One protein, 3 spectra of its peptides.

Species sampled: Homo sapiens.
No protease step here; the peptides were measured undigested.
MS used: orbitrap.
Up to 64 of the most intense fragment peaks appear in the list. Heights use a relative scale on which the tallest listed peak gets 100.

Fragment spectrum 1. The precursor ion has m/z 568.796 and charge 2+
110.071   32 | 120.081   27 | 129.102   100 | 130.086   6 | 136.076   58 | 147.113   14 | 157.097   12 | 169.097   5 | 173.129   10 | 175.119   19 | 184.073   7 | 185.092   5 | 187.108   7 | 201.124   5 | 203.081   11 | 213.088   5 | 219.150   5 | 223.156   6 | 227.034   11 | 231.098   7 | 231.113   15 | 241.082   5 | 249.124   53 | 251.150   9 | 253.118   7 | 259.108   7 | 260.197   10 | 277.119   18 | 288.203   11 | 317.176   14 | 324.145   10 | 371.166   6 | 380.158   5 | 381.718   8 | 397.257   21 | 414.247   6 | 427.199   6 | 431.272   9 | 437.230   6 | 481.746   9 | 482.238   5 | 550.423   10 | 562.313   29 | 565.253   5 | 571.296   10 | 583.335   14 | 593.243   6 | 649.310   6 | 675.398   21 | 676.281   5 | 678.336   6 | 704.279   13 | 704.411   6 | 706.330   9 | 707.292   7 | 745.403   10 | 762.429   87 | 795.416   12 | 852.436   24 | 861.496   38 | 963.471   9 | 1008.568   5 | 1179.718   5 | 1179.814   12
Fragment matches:
147.113 y1
260.197 y2
397.257 y3
583.335 y4
795.416 y6
852.436 y7
157.097 b2
130.086 y1-NH3
963.471 y8-NH3
481.746 y8-H2O²⁺
482.238 y8-NH3²⁺
129.102 a2
437.230 internal-WHL
649.310 internal-PDWHL
110.071 Imm-H
Top hit: GVQGPDWHLK
Estimated confidence: firm, 99%

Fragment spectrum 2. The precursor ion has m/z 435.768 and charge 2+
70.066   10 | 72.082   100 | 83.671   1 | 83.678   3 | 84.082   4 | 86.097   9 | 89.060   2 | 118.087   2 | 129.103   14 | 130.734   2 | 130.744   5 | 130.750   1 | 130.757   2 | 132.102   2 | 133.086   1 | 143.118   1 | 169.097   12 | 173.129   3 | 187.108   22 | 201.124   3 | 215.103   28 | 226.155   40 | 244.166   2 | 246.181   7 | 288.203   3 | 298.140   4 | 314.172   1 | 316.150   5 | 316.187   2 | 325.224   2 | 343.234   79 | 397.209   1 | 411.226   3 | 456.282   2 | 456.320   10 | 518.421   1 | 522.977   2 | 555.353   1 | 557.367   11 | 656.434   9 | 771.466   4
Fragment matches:
118.087 y1
246.181 y2
343.234 y3
456.320 y4
557.367 y5
656.434 y6
771.466 y7
215.103 b2
314.172 b3
325.224 y3-H2O
397.209 b4-H2O
187.108 a2
173.129 internal-VT-CO
201.124 internal-VT
226.155 internal-PK
298.140 internal-DVT-H2O
316.150 internal-DVT
70.066 Imm-P
72.082 Imm-V
84.082 Imm-K-NH3
86.097 Imm-L/I
Top hit: VDVTLPKV
Estimated confidence: firm, 99%

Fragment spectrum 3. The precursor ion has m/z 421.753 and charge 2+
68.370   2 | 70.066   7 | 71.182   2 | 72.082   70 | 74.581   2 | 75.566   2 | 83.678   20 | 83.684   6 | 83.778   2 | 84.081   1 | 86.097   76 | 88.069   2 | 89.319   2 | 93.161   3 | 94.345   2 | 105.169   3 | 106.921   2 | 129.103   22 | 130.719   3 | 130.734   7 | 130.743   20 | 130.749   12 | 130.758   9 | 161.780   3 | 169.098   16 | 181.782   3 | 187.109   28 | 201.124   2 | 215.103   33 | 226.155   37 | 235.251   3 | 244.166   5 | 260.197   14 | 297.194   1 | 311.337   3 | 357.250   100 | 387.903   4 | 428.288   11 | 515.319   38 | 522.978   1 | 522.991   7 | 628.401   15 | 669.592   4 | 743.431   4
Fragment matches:
260.197 y2
357.250 y3
428.288 y4
515.319 y5
628.401 y6
743.431 y7
215.103 b2
187.109 a2
169.098 internal-AP
201.124 internal-IS
226.155 internal-PK
297.194 internal-APK
70.066 Imm-P
72.082 Imm-V
84.081 Imm-K-NH3
86.097 Imm-L/I
Top hit: VDISAPKI
Estimated confidence: firm, 99%

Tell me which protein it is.
Neuroblast differentiation-associated protein AHNAK (AHNAK, Q09666).